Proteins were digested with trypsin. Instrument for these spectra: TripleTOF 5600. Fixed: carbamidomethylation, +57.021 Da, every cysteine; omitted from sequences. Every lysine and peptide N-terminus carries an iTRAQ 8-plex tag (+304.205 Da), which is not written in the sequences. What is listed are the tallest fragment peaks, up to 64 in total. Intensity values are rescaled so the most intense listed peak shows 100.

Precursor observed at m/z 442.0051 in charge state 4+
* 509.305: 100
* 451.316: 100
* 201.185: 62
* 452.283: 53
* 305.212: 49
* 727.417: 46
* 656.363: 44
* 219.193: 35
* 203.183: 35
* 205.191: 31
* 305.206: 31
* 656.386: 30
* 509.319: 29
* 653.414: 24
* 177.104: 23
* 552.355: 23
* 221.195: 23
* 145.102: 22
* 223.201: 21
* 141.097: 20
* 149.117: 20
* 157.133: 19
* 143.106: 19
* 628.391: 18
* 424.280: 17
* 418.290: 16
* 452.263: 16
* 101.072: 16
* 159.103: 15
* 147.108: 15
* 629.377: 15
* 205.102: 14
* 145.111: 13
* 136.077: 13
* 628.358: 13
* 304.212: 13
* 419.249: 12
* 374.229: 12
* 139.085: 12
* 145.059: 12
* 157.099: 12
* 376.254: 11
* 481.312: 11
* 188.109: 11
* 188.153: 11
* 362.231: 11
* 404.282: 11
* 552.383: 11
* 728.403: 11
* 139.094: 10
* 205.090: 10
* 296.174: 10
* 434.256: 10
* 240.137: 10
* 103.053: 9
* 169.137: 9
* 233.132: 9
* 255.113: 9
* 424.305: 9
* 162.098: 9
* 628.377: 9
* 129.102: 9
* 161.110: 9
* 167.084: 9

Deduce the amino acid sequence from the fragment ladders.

The precursor ion at m/z 442.0051 carries charge 4+, so its neutral mass is 1763.991 Da.

y series read C-terminus first; origin at water plus a proton (19.018):
y1 451.316: +432.298 = K(+304.21)
y2 552.355: +101.039 = T
y3 653.414: +101.059 = T
From the final y ion to the whole peptide (MH+): 1111.58 = residues left unassigned

From a start of one proton (1.007), the b ions read from the N-terminal end:
b1 452.283: +451.276 = F with the terminal +304.21
b2 509.305: +57.022 = G
b3 656.363: +147.058 = F
b4 727.417: +71.054 = A

Given the precursor mass, the b ion at 727.417 and the y ion at 653.414 break bonds that are 385.17 apart: residues left unassigned

From these steps alone: FGFA[385.17 Da]TTK.

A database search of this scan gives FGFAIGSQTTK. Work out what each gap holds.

IGSQ weighs 385.196, for the gap of 385.17.
Its calculated mass is 1764.003 Da, and the precursor gives 1763.991.

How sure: firm
Peak identities: imm. Q (101.072); whole tag (305.212); a1 (424.280); y1 (451.316); b1 (452.283); a2 (481.312); b2 (509.305); y2 (552.355); a3 (628.377); y3 (653.414); b3 (656.363); b4 (727.417)